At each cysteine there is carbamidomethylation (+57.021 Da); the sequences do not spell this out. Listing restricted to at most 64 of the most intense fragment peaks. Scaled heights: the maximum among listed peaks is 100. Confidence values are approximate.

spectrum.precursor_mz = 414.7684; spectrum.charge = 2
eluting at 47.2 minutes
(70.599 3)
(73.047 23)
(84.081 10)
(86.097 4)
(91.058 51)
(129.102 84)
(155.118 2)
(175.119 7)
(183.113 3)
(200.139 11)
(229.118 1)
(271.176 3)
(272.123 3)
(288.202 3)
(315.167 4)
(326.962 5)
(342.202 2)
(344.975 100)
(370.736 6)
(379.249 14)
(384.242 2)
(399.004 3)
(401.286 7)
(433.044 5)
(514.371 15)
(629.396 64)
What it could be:
- AKDLILR: very high
Modified residues: none | Molecular formula: C37H69N11O10 | Theoretical neutral mass: 827.5229 Da | Bond coverage: 6 of 6 | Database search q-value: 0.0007
Ion assignments:
(70.599 3) unknown
(73.047 23) unknown
(84.081 10) imm K-NH3
(86.097 4) imm L/I
(91.058 51) unknown
(129.102 84) unknown
(155.118 2) unknown
(175.119 7) y1
(183.113 3) b2-NH3
(200.139 11) b2
(229.118 1) unknown
(271.176 3) unknown
(272.123 3) unknown
(288.202 3) y2
(315.167 4) b3
(326.962 5) unknown
(342.202 2) internal DLI
(344.975 100) unknown
(370.736 6) y6-NH3 2+
(379.249 14) y6 2+
(384.242 2) unknown
(399.004 3) unknown
(401.286 7) y3
(433.044 5) unknown
(514.371 15) y4
(629.396 64) y5

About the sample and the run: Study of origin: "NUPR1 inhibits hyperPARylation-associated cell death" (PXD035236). The biological source of the sample is Homo sapiens. Conditions of this sample: strain: MiaPaCa-2; material: cell lysate immunoprecipitate; treatment: glucose starvation; time: 24 h; extract: anti-Flag immunoprecipitation. Digestion enzyme: trypsin. These are HCD spectra acquired on Q Exactive Plus.